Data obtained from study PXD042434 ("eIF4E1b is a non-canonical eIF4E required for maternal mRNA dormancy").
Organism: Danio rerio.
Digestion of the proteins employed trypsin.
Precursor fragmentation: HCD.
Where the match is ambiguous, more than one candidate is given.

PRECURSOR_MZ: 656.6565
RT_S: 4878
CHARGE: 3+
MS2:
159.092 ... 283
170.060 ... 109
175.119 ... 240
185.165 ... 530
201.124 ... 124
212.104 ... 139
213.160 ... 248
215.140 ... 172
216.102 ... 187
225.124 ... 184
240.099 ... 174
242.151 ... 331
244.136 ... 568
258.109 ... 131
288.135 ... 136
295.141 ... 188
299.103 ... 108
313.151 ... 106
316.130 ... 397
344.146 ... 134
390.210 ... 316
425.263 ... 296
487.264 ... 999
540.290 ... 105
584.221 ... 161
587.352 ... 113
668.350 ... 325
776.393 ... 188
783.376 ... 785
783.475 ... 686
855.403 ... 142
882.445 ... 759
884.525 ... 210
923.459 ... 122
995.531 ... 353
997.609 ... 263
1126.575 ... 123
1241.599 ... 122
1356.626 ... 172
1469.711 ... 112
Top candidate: LQQELDDMLVDQDHLR
Reliability: 0.99
Modifications: none; Molecular formula: C82H134N24O30S; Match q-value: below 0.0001; Protein match: Myosin-9 isoform X1 (myh9b, A0AC58J082); Position in protein: 1421-1436; Precursor neutral mass: 1966.948 Da
Fragment assignments: y6 (783.376); y7 (882.445); y8 (995.531); b2 (242.151); y5 (668.350); y3 (425.263); y1 (175.119); b2-NH3 (225.124); y11 (1356.626); y14-NH3++ (855.403); int LDD (344.146); y9 (1126.575); y10 (1241.599); y12 (1469.711); y4 (540.290)